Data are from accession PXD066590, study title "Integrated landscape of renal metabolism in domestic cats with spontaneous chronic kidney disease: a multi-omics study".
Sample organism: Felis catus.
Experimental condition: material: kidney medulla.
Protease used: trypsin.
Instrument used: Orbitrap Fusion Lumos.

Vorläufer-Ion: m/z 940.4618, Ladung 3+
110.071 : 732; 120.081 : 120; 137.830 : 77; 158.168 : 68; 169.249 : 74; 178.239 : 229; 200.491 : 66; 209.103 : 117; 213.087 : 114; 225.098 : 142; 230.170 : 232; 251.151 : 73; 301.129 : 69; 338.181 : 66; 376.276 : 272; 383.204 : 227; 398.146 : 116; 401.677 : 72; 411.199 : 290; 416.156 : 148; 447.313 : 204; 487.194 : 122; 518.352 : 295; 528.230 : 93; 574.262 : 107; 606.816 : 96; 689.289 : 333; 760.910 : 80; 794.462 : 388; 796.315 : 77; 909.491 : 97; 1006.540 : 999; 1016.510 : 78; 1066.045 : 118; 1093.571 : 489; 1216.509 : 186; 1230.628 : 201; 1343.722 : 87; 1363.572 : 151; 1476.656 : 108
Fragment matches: y7+ at 1006.540, Imm-H at 110.071, y8+ at 1093.571, y5+ at 794.462, b6+ at 689.289, y3+ at 518.352, b4+ at 411.199, y1+ at 376.276, intact tag at 230.170, a4+ at 383.204, y2+ at 447.313, y9+ at 1230.628, b11+ at 1216.509, b12+ at 1363.572, int. HYD at 416.156, int. HS at 225.098, int. AHYD at 487.194, Imm-F at 120.081, y17++ at 1066.045, int. AH at 209.103, int. DP at 213.087, b13+ at 1476.656, b5+ at 574.262, y6+ at 909.491, y9-H2O++ at 606.816, int. PATEE at 528.230, y10+ at 1343.722, int. LH at 251.151, int. HY at 301.129, int. LHS at 338.181
Top candidate: TTAHYDPATEEFILHSPDFEAAK[TMT6plex] (0.99)
Molecular formula: C125[13C]4H188N29[15N]O41
Calculated monoisotopic mass: 2818.3653 Da
Error: -0.6 ppm
Intensity explained: 88%
Cleavages seen: 14 of 22
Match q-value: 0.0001
Organism: Felis catus
Neutral mass: 2818.364 Da